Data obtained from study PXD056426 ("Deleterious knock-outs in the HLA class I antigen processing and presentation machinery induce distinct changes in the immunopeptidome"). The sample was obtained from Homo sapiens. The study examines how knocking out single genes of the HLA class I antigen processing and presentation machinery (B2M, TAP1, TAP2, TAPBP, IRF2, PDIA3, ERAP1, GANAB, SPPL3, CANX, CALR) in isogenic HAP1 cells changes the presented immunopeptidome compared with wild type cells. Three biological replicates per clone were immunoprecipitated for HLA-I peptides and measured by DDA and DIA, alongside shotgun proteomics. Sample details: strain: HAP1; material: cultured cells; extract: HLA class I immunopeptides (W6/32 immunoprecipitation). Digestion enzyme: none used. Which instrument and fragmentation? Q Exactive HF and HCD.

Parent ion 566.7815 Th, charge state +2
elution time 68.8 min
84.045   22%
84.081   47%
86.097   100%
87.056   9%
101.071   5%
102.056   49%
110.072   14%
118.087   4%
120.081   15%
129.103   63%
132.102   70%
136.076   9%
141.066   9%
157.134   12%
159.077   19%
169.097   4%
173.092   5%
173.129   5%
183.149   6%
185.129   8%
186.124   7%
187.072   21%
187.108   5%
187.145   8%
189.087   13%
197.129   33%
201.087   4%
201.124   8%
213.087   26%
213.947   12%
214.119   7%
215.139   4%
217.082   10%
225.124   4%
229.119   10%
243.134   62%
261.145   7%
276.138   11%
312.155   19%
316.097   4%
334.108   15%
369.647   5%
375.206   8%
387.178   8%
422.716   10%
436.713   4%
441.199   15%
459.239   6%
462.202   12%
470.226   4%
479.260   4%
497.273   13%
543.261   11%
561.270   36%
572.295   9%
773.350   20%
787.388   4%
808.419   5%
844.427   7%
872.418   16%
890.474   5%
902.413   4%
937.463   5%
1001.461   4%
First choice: GEM[Oxidation]KVPDVEI
Confidence in the match: 99%
Precursor error: +0.2 ppm
Cleavages seen: 7 of 9
From protein: Neuroblast differentiation-associated protein AHNAK (AHNAK, Q09666)
Location: 1222-1231
Species: Homo sapiens
Precursor neutral mass: 1131.548 Da
Ions assigned: immonium E-H2O 84.045 | immonium K-NH3 84.081 | immonium L/I 86.097 | immonium E 102.056 | y1 132.102 | a2 159.077 | b2 187.072 | int(VP) 197.129 | int(VE-CO) 201.124 | int(PD) 213.087 | int(VE) 229.119 | y2-H2O 243.134 | y2 261.145 | int(M[Oxidation]K) 276.138 | int(VPD) 312.155 | b3-H2O 316.097 | b3 334.108 | int(M[Oxidation]KV) 375.206 | b7++ 387.178 | b8++ 436.713 | int(PDVE) 441.199 | b4 462.202 | b5-CH4SO 497.273 | b5-H2O 543.261 | b5 561.270 | y5 572.295 | b7 773.350 | b8-CH4SO 808.419 | a8 844.427 | b8 872.418 | b9-CH4SO 937.463 | b9 1001.461